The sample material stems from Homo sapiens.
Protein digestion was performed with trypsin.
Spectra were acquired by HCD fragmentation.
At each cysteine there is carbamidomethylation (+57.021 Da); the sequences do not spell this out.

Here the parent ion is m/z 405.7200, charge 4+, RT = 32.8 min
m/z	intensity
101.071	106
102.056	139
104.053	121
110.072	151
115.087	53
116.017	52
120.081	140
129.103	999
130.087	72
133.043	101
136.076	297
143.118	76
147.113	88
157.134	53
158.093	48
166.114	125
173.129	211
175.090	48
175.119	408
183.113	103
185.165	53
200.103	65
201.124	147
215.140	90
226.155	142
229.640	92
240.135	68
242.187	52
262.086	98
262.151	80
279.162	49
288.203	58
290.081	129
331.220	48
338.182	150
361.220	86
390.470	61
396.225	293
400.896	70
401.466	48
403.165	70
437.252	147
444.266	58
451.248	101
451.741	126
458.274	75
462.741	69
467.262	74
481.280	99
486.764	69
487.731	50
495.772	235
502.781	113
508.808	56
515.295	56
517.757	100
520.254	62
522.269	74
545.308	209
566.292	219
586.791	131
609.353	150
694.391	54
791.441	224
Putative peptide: CEIKVAQPKEVYR [99%]
PTMs: only the fixed ones
Monoisotopic mass: 1618.8501 Da
Explained intensity: 47%
Taxon: Homo sapiens
Order not shown by the fragments: C1-E2, A6-Q7
Peak labels: y1 175.119, immonium Y 136.076, y6++ 396.225, y8++ 495.772, y6 791.441, y4 566.292, y9++ 545.308, y2 338.182, y10++ 609.353, y3 437.252, internal PK 226.155, immonium E 102.056, b2 290.081, y7-NH3++ 451.741, immonium Q 101.071, y7-H2O++ 451.248, a1 133.043, a2 262.086, b3 403.165, y8-H2O++ 486.764, internal AQ 200.103, y11+++ 444.266, y5 694.391, internal IK 242.187, p-NH3++++ 401.466, y1-NH3 158.093